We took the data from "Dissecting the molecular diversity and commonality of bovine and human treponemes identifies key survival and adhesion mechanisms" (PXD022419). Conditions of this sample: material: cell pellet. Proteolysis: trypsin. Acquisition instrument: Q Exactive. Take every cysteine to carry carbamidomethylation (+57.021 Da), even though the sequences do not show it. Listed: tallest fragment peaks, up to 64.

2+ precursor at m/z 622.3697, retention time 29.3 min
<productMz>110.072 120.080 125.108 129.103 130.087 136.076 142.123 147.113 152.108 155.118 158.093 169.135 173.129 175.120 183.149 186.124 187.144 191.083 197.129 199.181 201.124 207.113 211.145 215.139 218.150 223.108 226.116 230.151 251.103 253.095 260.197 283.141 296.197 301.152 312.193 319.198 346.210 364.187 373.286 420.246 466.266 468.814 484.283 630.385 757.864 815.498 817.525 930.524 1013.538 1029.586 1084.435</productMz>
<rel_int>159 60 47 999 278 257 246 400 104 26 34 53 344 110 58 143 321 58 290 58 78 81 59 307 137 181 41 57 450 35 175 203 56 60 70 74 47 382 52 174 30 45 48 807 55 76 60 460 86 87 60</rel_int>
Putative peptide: LTVDGKPITTAK
Assignment confidence: 99%
Also possible: none in contention
Modifications: none | Molecular formula: C55H98N14O18 | Monoisotopic mass: 1242.7184 Da | Error: +5.2 ppm | Source protein: Methionine--tRNA ligase (metG, A0A0B7GWC0) | Observed mass: 1242.725 Da | Order taken from the database: L1-T2, G5-K6, P7-I8
Peak assignments: 129.103 [y1-H2O] | 130.087 [y1-NH3] | 147.113 [y1] | 183.149 [int PI-CO] | 186.124 [int GK] | 187.144 [a2] | 197.129 [b2-H2O] | 201.124 [y2-NH3] | 211.145 [int PI] | 215.139 [b2] | 218.150 [y2] | 296.197 [b3-H2O] | 301.152 [int DGK] | 312.193 [int PIT] | 319.198 [y3] | 420.246 [y4] | 630.385 [y6] | 815.498 [y8] | 930.524 [y9] | 1029.586 [y10]